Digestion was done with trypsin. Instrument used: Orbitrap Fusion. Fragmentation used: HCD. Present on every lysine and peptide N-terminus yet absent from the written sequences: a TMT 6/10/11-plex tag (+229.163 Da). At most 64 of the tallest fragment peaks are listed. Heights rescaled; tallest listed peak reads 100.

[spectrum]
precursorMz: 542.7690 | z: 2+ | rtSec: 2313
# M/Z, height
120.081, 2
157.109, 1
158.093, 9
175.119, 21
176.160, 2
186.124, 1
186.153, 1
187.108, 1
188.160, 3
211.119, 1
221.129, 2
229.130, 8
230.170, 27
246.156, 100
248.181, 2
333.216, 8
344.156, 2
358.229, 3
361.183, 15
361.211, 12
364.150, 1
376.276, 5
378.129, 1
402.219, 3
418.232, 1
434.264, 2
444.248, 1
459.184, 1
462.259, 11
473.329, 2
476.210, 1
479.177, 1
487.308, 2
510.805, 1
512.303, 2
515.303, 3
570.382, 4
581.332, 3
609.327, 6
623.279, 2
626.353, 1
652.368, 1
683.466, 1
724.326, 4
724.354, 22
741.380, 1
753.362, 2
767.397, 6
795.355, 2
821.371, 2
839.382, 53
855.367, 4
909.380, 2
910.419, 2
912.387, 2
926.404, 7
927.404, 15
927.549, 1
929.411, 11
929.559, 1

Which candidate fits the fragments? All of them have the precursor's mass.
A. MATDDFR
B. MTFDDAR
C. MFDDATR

B
The counts of b and y ions that match are 4 for A, 12 for B and 4 for C.

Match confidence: confident, 99%
Assigned peaks: 120.08 = immonium F; 157.11 = y1-H2O; 158.09 = y1-NH3; 175.12 = y1; 229.13 = y2-NH3; 230.17 = whole tag; 246.16 = y2; 333.22 = a1; 344.16 = y3-NH3; 361.18 = y3; 361.21 = b1; 364.15 = int. TFD; 378.13 = int. FDD; 434.26 = a2; 444.25 = b2-H2O; 459.18 = y4-NH3; 462.26 = b2; 476.21 = y4; 479.18 = int. TFDD; 581.33 = a3; 609.33 = b3; 623.28 = y5; 724.33 = y6; 724.35 = b4; 821.37 = b5-H2O; 839.38 = b5; 910.42 = b6